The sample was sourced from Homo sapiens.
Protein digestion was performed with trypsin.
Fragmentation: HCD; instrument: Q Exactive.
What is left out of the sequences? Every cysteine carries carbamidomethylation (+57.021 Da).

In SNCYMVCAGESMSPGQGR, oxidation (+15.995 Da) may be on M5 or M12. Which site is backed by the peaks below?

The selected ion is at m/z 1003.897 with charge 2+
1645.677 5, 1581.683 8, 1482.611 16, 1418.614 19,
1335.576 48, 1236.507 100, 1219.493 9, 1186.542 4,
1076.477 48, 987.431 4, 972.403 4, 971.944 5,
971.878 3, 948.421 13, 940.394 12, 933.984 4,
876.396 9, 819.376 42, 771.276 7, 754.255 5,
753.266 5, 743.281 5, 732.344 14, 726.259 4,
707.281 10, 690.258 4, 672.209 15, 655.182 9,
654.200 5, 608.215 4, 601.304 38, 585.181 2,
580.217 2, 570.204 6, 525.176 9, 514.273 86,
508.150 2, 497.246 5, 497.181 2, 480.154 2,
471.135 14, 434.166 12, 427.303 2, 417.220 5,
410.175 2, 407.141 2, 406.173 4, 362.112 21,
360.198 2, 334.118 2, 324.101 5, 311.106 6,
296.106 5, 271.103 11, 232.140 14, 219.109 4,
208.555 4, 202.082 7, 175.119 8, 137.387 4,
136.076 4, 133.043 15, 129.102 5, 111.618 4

SNCYM(ox)VCAGESMSPGQGR, with M5 as the site. M5 accounts for y(11) at 1076.477, y(12) at 1236.507 and y(13) at 1335.576, which M12 cannot do.

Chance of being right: 99%
Interpreted peaks: 133.043 is imm(C(cam)); 136.076 is imm(Y); 175.119 is y(1); 202.082 is b(2); 232.140 is y(2); 296.106 is internal-CY-CO; 311.106 is internal-YM(ox); 324.101 is internal-CY; 334.118 is a(3); 360.198 is y(3); 362.112 is b(3); 407.141 is internal-M(ox)VC; 410.175 is internal-YM(ox)V; 417.220 is y(4); 471.135 is internal-CYM(ox); 497.181 is a(4); 497.246 is y(5)-NH3; 508.150 is b(4)-NH3; 514.273 is y(5); 525.176 is b(4); 570.204 is internal-CYM(ox)V; 585.181 is internal-NCYM(ox); 601.304 is y(6); 608.215 is b(5)-CH4SO; 654.200 is b(5)-H2O; 655.182 is b(5)-NH3; 672.209 is b(5); 707.281 is b(6)-CH4SO; 732.344 is y(7); 743.281 is a(6); 753.266 is b(6)-H2O; 754.255 is b(6)-NH3; 771.276 is b(6); 819.376 is y(8); 948.421 is y(9); 987.431 is y(10)-H2O; 1076.477 is y(11); 1236.507 is y(12); 1335.576 is y(13); 1418.614 is y(14)-CH4SO; 1482.611 is y(14); 1581.683 is y(15)-CH4SO; 1645.677 is y(15)